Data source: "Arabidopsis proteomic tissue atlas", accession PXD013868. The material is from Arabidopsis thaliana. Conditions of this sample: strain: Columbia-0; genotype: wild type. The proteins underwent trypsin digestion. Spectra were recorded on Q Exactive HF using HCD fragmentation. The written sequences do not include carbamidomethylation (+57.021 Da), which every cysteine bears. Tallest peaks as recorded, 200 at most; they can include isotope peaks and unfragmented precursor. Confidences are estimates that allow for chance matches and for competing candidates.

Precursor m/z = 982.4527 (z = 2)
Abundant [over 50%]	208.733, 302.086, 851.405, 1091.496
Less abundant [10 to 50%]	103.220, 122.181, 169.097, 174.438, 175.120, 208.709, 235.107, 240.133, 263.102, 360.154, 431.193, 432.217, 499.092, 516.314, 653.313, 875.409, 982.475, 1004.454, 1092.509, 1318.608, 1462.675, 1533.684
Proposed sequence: DFPAAGSNISESQLDEQR - 0.99
Molecular formula: C81H126N24O33
Precursor error: -0.5 ppm
Share of listed intensity explained: 53%
Bond coverage: 10 of 17
Organism: Arabidopsis thaliana
Residues whose order the peaks leave open: D1-F2, G6-S7, N8-I9, S12-D15, E16-Q17
Peak annotations: 169.10 internal PA; 175.12 y1; 235.11 a2; 240.13 internal PAA; 263.10 b2; 360.15 b3; 431.19 b4; 432.22 y3; 851.41 y16++; 875.41 y7; 1004.45 y8; 1091.50 y9; 1092.51 y9 13C; 1318.61 y11; 1462.68 y13; 1533.68 y14